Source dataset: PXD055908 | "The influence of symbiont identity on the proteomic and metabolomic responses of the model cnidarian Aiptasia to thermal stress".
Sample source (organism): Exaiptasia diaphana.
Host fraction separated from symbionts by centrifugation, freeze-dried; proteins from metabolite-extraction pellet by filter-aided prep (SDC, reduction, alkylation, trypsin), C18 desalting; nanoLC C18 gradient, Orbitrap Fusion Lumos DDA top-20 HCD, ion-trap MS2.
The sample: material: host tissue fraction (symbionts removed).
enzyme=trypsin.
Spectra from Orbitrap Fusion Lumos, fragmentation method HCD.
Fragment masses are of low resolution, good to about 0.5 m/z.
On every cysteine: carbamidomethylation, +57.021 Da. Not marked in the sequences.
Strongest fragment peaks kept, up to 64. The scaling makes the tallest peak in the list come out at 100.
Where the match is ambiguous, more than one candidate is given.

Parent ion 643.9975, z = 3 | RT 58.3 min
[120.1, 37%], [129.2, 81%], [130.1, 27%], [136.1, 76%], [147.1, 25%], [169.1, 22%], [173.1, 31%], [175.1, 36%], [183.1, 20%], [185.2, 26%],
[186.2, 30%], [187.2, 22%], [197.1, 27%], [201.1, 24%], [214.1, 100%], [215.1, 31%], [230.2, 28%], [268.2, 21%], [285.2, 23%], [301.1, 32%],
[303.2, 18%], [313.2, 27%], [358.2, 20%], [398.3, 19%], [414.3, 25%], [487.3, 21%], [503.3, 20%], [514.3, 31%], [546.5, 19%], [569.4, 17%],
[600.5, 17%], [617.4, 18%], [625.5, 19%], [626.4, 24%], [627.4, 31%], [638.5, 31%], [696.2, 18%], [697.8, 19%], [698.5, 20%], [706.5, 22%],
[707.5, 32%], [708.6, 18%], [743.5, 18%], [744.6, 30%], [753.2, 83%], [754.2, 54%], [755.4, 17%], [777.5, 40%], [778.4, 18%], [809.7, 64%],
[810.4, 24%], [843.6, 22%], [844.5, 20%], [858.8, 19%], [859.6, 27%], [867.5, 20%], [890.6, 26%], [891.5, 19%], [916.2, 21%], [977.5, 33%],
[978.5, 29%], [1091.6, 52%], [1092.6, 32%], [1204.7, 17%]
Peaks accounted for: 175.1: y1, 186.2: a2, 197.1: b2-NH3, 214.1: b2, 285.2: a3 or y2-H2O, 303.2: y2, 313.2: b3, 398.3: a4, 414.3: y3-H2O, 503.3: y4, 546.5: y9^2, 617.4: y5, 627.4: a6, 638.5: y11^2, 696.2: y12^2, 753.2: y13^2, 777.5: y6, 778.4: y6 isotope, 809.7: y14^2, 890.6: y7, 891.5: y7 isotope, 916.2: y16^2, 977.5: y8, 1091.6: y9, 1092.6: y9 isotope, 1204.7: y10
Possible peptides:
1. VNVLNDALNSICNAEKR	99%
Mods: only the fixed ones
Precursor mass error: -1.6 ppm
Matched intensity: 45%
Bond coverage: 15 of 16
Measured neutral mass: 1928.971 Da